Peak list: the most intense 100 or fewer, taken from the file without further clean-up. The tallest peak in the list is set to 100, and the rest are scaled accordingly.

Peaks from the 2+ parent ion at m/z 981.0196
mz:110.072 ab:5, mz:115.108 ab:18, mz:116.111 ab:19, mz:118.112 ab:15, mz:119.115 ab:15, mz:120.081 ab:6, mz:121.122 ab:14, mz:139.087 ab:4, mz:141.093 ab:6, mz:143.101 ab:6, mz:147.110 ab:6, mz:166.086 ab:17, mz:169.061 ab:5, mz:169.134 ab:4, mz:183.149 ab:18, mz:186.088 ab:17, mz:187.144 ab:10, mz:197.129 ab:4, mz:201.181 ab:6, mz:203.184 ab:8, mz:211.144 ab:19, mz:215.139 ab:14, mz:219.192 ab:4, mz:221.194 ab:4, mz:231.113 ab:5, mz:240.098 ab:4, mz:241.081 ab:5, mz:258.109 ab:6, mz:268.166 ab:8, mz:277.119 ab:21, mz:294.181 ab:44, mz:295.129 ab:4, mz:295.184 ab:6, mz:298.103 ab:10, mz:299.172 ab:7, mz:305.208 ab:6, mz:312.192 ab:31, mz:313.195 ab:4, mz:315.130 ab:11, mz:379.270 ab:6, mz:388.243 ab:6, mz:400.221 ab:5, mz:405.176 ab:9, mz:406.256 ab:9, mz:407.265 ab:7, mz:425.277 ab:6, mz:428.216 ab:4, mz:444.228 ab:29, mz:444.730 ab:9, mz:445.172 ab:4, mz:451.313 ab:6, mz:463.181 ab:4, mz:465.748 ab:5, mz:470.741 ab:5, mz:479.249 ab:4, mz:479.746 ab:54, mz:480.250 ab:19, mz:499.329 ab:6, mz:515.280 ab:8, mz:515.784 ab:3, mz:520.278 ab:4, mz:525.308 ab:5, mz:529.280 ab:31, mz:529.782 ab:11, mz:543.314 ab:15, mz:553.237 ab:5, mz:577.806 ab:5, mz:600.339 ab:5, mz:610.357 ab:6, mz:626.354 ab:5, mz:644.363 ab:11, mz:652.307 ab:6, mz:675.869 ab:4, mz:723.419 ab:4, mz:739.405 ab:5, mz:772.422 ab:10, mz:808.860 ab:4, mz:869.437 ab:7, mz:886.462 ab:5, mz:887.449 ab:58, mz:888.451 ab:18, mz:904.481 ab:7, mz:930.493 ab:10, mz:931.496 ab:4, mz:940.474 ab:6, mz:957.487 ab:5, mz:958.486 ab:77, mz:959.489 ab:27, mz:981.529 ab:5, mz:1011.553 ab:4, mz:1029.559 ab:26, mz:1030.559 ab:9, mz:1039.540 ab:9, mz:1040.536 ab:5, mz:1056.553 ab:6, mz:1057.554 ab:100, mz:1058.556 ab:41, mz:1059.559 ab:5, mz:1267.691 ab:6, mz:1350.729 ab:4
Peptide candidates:
#1 [+304.2054]-THTQDAVPLTLGQEF 99%
Modifications: an iTRAQ 8-plex tag on the N-terminus
Molecular formula: C80[13C]7H137N22[15N]O28
Error: +1.9 ppm
Cleavages seen: 11 of 14
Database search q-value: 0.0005
Assignments:
166.086  y1
295.129  y2
904.481  y8
406.256  b1
543.314  b2
644.363  b3
772.422  b4
887.449  b5
958.486  b6
1057.554  b7
529.280  b7(2+)
577.806  b8(2+)
1267.691  b9
277.119  y2-H2O
405.176  y3-H2O
463.181  y4-NH3
886.462  y8-H2O
525.308  b2-H2O
626.354  b3-H2O
869.437  b5-H2O
940.474  b6-H2O
1039.540  b7-H2O
520.278  b7-H2O(2+)
1350.729  b10-H2O
675.869  b10-H2O(2+)
930.493  a6
1029.559  a7
169.134  int. VP-CO
183.149  int. PL-CO
186.088  int. GQ
187.144  int. LT-CO
197.129  int. VP
211.144  int. PL
215.139  int. LT
240.098  int. QE-H2O
258.109  int. QE
268.166  int. AVP
294.181  int. PLT-H2O
299.172  int. LGQ
312.192  int. PLT
315.130  int. QDA
400.221  int. TLGQ
425.277  int. PLTL
428.216  int. LGQE
610.357  int. PLTLGQ
110.072  immonium H
115.108  tag reporter
116.111  tag reporter
118.112  tag reporter
119.115  tag reporter
121.122  tag reporter
295.184  int. PLT-H2O M+1
313.195  int. PLT M+1
529.782  b7(2+) M+1
888.451  b5 M+1
931.496  a6 M+1
959.489  b6 M+1
1030.559  a7 M+1
1040.536  b7-H2O M+1
1058.556  b7 M+1
1059.559  b7 M+2

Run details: The origin of the sample is Sus scrofa domesticus. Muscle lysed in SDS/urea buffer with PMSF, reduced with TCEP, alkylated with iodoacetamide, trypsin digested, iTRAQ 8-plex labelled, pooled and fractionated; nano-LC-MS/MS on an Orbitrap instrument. The sample: run type: fraction series; strain: Duroc x Landrace x Large White crossbred; material: longissimus dorsi skeletal muscle; multiplexed diets: control (1.31% lysine), lysine deficiency (0.83% lysine), lysine rescue, pooled reference; fraction: 12. Proteins were cut into peptides with trypsin. How were the spectra acquired? On Orbitrap Fusion, using HCD.